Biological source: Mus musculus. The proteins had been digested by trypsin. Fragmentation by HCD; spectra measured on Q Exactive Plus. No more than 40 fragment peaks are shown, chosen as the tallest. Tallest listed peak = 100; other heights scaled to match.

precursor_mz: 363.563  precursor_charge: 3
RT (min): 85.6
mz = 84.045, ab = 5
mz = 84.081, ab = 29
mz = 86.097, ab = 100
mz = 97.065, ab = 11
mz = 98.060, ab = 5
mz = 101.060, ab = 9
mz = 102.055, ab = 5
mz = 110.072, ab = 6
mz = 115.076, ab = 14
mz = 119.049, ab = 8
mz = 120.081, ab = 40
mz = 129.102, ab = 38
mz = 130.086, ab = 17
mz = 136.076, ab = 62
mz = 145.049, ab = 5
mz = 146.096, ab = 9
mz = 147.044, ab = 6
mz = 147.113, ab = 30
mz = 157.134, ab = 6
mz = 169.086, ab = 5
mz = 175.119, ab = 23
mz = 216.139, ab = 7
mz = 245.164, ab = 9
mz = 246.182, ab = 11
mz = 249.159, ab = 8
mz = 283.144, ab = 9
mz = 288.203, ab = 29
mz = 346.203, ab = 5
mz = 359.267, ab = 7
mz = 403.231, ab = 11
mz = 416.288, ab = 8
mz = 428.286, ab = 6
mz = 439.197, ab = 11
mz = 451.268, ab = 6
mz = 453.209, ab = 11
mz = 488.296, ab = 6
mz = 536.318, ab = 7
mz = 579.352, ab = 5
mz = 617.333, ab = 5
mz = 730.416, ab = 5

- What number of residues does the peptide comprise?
  A total of 9 residues.

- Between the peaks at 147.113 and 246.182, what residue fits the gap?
  Here the gap is 99.069, a match for valine (V) with its residue mass of 99.068.

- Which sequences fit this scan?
  * IKVM[Oxidation]ELLVK: very strong, 99%

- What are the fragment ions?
    86.097 imm L/I
  129.102 y1-H2O+
  147.113 y1+
  84.081 imm K-NH3
  130.086 y1-NH3+
  246.182 y2+
  359.267 y3+
  488.296 b4+
  84.045 imm E-H2O
  617.333 b5+
  730.416 b6+
  102.055 imm E

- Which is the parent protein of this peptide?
  Ankyrin-2 (Ank2, Q8C8R3), residues 411 to 419.

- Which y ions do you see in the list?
  y1, y2 and y3.